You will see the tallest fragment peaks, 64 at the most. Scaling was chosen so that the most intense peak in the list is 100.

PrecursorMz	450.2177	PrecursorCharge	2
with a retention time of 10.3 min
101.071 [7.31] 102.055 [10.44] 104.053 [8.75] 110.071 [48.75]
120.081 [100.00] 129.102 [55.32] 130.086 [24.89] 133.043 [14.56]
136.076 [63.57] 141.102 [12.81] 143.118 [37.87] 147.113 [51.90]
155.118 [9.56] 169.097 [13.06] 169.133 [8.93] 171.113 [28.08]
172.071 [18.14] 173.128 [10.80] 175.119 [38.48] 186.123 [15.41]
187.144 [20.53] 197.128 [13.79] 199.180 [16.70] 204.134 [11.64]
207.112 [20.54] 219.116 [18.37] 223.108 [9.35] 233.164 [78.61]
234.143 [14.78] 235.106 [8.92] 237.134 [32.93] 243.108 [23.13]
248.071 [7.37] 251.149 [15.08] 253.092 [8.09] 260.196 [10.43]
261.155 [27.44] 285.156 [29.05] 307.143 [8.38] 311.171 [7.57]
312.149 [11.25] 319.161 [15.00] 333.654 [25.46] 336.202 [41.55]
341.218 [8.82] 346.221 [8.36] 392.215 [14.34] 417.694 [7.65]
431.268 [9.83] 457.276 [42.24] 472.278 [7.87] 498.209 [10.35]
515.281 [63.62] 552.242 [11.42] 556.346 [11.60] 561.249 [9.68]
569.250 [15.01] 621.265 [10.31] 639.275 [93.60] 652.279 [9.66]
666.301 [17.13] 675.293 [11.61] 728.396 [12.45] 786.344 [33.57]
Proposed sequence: LFSC[+57.0215]GTSK (confident, 99%)
Intensity explained: 37% | Bonds covered: 6 of 7 | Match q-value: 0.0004 | Observed mass: 898.421 Da
Peak annotations: {"120.081": "imm. F", "129.102": "y1-H2O", "130.086": "y1-NH3", "133.043": "imm. C(cam)", "147.113": "y1", "233.164": "a2", "234.143": "y2", "261.155": "b2", "392.215": "y4", "552.242": "y5", "621.265": "y6-H2O", "639.275": "y6", "666.301": "b6", "786.344": "y7"}

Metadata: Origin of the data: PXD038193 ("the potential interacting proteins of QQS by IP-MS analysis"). This sample is of Arabidopsis thaliana origin. The study looks for proteins that interact with QQS in Arabidopsis anthers at flower stages 12-15. Anthers from plants overexpressing tagged QQS (35S:QQS-Flag or 35S:QQS-GFP) and from wild type were immunoprecipitated with anti-FLAG or anti-GFP and analysed by MS. Wild type serves as the background control for each tag. Conditions of this sample: material: anthers; time: flower stage 12-15; genotype: wild type; extract: anti-FLAG immunoprecipitation. Cleavage enzyme: trypsin. Fragmentation by HCD; spectra measured on LTQ.